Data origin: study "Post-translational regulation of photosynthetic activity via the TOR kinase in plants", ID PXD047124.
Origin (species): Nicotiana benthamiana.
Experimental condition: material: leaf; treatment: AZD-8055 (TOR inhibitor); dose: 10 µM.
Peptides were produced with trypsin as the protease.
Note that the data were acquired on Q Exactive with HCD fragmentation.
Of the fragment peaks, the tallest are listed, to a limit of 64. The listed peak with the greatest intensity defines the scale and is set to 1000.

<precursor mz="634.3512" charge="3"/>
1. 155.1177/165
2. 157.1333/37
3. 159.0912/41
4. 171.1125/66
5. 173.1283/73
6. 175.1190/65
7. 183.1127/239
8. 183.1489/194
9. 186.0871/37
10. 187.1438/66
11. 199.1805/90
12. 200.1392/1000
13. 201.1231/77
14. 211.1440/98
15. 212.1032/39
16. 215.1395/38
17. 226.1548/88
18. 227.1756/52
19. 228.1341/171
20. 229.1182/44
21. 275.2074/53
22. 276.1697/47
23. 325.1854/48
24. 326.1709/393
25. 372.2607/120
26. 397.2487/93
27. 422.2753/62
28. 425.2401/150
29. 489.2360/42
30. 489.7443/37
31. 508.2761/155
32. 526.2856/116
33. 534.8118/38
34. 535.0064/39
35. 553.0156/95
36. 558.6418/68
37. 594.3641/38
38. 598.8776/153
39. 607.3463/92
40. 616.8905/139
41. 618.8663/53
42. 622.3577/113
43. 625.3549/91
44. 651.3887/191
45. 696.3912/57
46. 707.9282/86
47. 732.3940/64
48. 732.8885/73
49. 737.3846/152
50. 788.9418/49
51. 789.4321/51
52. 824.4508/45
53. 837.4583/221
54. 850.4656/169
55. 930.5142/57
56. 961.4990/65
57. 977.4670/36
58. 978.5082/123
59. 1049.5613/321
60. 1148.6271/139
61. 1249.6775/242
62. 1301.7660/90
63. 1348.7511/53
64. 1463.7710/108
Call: NLPLDVTVAQLDAEFKK
Chance of being right: 0.99
Mods: none | Theoretical neutral mass: 1900.0306 Da | Error: +0.6 ppm | Explained intensity: 64% | Bonds covered: 12 of 16 | Order taken from the database: N1-L2, A9-Q10, A13-E14
Assigned peaks: int VA (171.11); int VT-CO (173.13); int VT-H2O (183.11); int LP-CO (183.15); a2+ (200.14); int VT (201.12); int LP (211.14); b2+ (228.13); int LD (229.12); y2+ (275.21); int FK (276.17); b3+ (325.19); int PLD (326.17); y3+ (422.28); int PLDV (425.24); int PLDVT (526.29); y15+++ (558.64); y5+ (622.36); int PLDVTV (625.35); y13++ (732.39); y6+ (737.38); y14++ (788.94); y15++ (837.46); y7+ (850.47); y8-NH3+ (961.50); y9+ (1049.56); y10+ (1148.63); y11+ (1249.68); y12+ (1348.75); y13+ (1463.77)